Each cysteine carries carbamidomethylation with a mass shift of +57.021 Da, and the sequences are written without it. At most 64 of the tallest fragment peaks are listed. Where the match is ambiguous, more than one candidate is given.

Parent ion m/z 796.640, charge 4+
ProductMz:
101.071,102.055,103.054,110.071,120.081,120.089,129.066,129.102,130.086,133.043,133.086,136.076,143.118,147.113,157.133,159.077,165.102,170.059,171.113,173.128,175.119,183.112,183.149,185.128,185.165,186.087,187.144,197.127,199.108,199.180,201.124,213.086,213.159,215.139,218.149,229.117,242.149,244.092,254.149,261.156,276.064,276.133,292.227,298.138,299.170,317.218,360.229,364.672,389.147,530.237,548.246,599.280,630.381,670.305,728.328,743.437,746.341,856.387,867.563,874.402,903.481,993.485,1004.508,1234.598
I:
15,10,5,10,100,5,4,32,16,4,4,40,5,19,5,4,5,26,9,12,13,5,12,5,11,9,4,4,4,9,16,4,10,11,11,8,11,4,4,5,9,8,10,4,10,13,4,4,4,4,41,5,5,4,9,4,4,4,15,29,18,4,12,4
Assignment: ERFDPTQFQDCIIQGLTETGTDLEAVAK via the M+1 peak (0.90)
Formula: C137H216N36O49S
Matched intensity: 65%
Neutral mass: 3182.531 Da (M+1 peak)
Matched peaks:
120.08 → immonium F
548.25 → b4
129.10 → y1-H2O
874.40 → b7
147.11 → y1
903.48 → y9
201.12 → y2-NH3
130.09 → y1-NH3
101.07 → immonium Q
317.22 → y3
242.15 → internal-IQ
218.15 → y2
215.14 → internal-LT
102.06 → a1
299.17 → internal-IQG
186.09 → internal-QG
171.11 → internal-GL
276.06 → internal-DC
728.33 → b6-H2O
276.13 → internal-QF
229.12 → internal-DL
143.12 → internal-GL-CO
630.38 → y6
244.09 → internal-QD
364.67 → b6-H2O(2+)
746.34 → b6
856.39 → b7-H2O
199.11 → internal-PT
213.09 → internal-DP
530.24 → b4-H2O
159.08 → internal-TG
133.04 → immonium C(cam)
197.13 → internal-LT-H2O
187.14 → internal-LT-CO
389.15 → internal-DCI

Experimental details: The biological material was derived from Homo sapiens. Sample conditions: strain: HUVEC (primary human umbilical vein endothelial cells); material: endothelial cells; treatment: interleukin 1-beta; extract: cytoplasmic fraction; method: Q Exactive, data-dependent acquisition, label-free. Digestion of the proteins employed trypsin. Fragmentation by HCD.